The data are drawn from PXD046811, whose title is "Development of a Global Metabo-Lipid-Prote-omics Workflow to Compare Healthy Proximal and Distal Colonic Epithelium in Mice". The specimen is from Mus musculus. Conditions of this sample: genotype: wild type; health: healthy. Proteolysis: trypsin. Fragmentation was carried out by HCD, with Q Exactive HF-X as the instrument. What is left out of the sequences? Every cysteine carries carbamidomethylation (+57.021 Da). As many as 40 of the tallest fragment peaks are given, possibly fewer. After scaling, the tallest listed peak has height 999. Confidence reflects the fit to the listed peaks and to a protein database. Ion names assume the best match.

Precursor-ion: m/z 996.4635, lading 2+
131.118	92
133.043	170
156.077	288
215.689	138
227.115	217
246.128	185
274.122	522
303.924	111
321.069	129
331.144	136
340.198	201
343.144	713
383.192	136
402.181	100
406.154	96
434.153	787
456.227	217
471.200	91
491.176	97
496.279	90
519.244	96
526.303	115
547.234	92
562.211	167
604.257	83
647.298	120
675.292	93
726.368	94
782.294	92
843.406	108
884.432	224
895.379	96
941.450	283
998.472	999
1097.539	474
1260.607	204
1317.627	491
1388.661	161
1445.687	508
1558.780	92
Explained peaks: y1 +H at 156.077; y2 +A at 227.115; y3 +I at 340.198; y5 +SV at 526.303; y8 +PTC at 884.432; y9 +G at 941.450; y10 +G at 998.472; y11 +V at 1097.539; y12 +Y at 1260.607; y13 +G at 1317.627; y14 +A at 1388.661; y15 +G at 1445.687; y16 +I at 1558.780; b2 +IC at 274.122; b3 +C at 434.153; b4 +I at 547.234; b5 +G at 604.257; b6 +A at 675.292; b8 +GY at 895.379; a2 at 246.128; a3 at 406.154; a4 at 519.244; a6 at 647.298; int. CC at 321.069; int. CIG at 331.144; int. CIGA at 402.181; int. CCIG at 491.176; C(cam) immonium at 133.043
ID: ICCIGAGYVGGPTCSVIAH
Match confidence: confident
Modified residues: only the fixed ones; Elemental formula: C84H134N24O26S3; Precursor mass error: +3.1 ppm; Intensity explained: 78%; Backbone bonds with an ion: 14 of 18; Protein: UDP-glucose 6-dehydrogenase (Ugdh, O70475); Protein positions: 7-25; Organism: Mus musculus; Precursor neutral mass: 1990.912 Da; Specificity: one end was not made by the enzyme; Stretches of unproven order: I1-C2, P12-C14, S15-V16